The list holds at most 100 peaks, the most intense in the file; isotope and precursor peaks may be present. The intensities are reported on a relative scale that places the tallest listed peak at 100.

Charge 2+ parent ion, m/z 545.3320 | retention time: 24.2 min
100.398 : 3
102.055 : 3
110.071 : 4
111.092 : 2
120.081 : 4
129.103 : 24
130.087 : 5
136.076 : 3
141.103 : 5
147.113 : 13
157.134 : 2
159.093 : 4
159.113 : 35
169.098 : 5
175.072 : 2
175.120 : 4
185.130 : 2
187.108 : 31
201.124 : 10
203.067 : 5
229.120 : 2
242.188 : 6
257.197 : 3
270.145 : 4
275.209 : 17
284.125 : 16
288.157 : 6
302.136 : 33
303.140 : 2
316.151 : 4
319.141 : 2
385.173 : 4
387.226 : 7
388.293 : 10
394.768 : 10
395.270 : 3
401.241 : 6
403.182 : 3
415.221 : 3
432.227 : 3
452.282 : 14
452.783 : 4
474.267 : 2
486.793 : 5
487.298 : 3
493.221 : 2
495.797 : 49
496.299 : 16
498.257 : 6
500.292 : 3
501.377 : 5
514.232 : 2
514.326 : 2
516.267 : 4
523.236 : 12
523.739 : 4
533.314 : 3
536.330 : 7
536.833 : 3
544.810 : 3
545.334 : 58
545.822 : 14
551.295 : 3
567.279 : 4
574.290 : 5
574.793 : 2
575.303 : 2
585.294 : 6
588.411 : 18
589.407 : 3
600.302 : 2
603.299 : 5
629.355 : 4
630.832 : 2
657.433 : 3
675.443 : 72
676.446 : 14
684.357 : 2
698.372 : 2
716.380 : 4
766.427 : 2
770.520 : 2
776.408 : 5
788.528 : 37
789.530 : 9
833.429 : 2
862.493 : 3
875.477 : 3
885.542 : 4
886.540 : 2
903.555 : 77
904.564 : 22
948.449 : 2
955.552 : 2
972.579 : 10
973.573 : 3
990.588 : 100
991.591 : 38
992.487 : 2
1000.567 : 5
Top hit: VSDLSSLLKK
Chance of being right: 99%
Modifications: none
Monoisotopic mass: 1088.6441 Da
Matched intensity: 83%
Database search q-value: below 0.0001
Species: Nitratidesulfovibrio vulgaris
Order not shown by the fragments: none
Assignments: 147.113 y1, 275.209 y2, 388.293 y3, 501.377 y4, 588.411 y5, 675.443 y6, 788.528 y7, 394.768 y7++, 903.555 y8, 452.282 y8++, 990.588 y9, 495.797 y9++, 187.108 b2, 302.136 b3, 415.221 b4, 129.103 y1-H2O, 130.087 y1-NH3, 257.197 y2-H2O, 657.433 y6-H2O, 770.520 y7-H2O, 885.542 y8-H2O, 972.579 y9-H2O, 486.793 y9-H2O++, 169.098 b2-H2O, 284.125 b3-H2O, 684.357 b7-H2O, 159.113 a2, 387.226 a4, 536.330 p-H2O++, 545.334 p++, 175.072 internal SS, 201.124 internal LS, 203.067 internal SD, 229.120 internal DL, 242.188 internal LK, 270.145 internal LSS-H2O, 288.157 internal LSS, 316.151 internal SDL, 401.241 internal LSSL, 403.182 internal SDLS, 303.140 b3 13C, 395.270 y7++ 13C, 452.783 y8++ 13C, 487.298 y9-H2O++ 13C, 496.299 y9++ 13C, 536.833 p-H2O++ 13C, 676.446 y6 13C, 789.530 y7 13C, 886.540 y8-H2O 13C, 904.564 y8 13C, 991.591 y9 13C

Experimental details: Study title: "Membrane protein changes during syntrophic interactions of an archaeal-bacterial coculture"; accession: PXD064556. Species in the dataset: Nitratidesulfovibrio vulgaris str. Hildenborough and Methanococcus maripaludis S2. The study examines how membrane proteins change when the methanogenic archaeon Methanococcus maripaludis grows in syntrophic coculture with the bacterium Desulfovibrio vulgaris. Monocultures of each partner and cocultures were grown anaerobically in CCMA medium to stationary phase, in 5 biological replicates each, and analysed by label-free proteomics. The sample: material: whole cells; medium: CCMA medium, anaerobic, 37 °C; time: stationary phase. The peptides result from digestion with trypsin. Precursors were fragmented using HCD; instrument: Orbitrap Exploris 480.